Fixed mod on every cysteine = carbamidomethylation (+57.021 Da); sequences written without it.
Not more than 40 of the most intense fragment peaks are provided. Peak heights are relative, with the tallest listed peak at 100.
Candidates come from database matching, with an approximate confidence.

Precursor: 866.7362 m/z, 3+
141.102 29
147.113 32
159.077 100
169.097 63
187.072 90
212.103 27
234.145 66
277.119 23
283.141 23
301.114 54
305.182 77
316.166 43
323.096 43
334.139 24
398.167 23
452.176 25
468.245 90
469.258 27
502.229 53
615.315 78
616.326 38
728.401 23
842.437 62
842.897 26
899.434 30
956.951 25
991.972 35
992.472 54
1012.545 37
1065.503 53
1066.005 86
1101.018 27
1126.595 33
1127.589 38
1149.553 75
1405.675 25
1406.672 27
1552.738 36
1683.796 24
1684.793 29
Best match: DANPAFADLMFEQNGLNLFYASK plus a sodium ion in place of a proton (+21.982 Da), site not determined (90%)
Species: Bdellovibrio bacteriovorus
Precursor neutral mass: 2597.187 Da
Peak labels: 159.08 a2; 468.25 y4; 187.07 b2; 1066.01 y18(2+) M+1; 615.32 y5; 305.18 y3; 1149.55 y20(2+); 234.15 y2; 169.10 internal PA; 842.44 y7; 992.47 y17(2+) M+1; 301.11 b3; 1065.50 y18(2+); 502.23 internal PAFAD; 316.17 internal PAF; 1127.59 y10 M+1; 1012.55 y9; 1552.74 y13; 991.97 y17(2+); 1126.60 y10; 147.11 y1; 1684.79 y14 M+1; 141.10 internal PA-CO; 469.26 y8-H2O(2+); 212.10 internal NP; 1101.02 y19(2+); 1406.67 y12 M+1; 1405.68 y12; 452.18 b5-NH3; 334.14 internal FAD; 1683.80 y14; 728.40 y6; 283.14 internal ANP; 398.17 b4

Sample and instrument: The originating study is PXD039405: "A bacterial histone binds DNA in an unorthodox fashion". Recorded for this sample: organism: Bdellovibrio bacteriovorus; material: cells; extract: whole cell extract; method: Q Exactive, HCD, 120 min gradient. enzyme=trypsin. Method used for fragmentation: HCD.